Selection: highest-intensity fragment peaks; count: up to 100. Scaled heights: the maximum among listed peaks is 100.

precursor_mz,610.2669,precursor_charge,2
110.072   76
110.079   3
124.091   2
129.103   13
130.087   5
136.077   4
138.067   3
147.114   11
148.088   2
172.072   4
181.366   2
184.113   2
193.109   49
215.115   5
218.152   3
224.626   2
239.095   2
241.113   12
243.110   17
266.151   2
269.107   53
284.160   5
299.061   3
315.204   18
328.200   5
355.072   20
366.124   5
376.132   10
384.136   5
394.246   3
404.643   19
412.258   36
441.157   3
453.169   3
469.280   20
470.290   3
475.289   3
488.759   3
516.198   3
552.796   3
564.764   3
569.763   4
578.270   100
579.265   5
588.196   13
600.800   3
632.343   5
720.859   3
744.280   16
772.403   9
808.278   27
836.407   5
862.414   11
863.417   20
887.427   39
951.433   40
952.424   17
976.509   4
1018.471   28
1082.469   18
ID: HMDGM(+15.99)YGPPAK, firm
Modified residues: oxidation on M5 | Theoretical neutral mass: 1218.5162 Da | Error: +2.5 ppm | Precursor neutral mass: 1218.519 Da
Interpreted peaks:
imm H	110.072
y1-H2O+	129.103
y1-NH3+	130.087
imm Y	136.077
y1+	147.114
y2+	218.152
a2+	241.113
PPA internal	266.151
b2+	269.107
y3+	315.204
b3-H2O+	366.124
b6++	376.132
b3+	384.136
y4-H2O+	394.246
b7++	404.643
y4+	412.258
b4+	441.157
b8++	453.169
y5+	469.280
prec-CH4SO++	578.270
b5+	588.196
y6+	632.343
b7-CH4SO+	744.280
y8-CH4SO+	772.403
b7+	808.278
y8+	836.407
y9-CH4SO+	887.427
y9+	951.433
y10-CH4SO+	1018.471
y10+	1082.469

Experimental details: Sample species: Homo sapiens. Digested with trypsin. Fragmentation was carried out by HCD.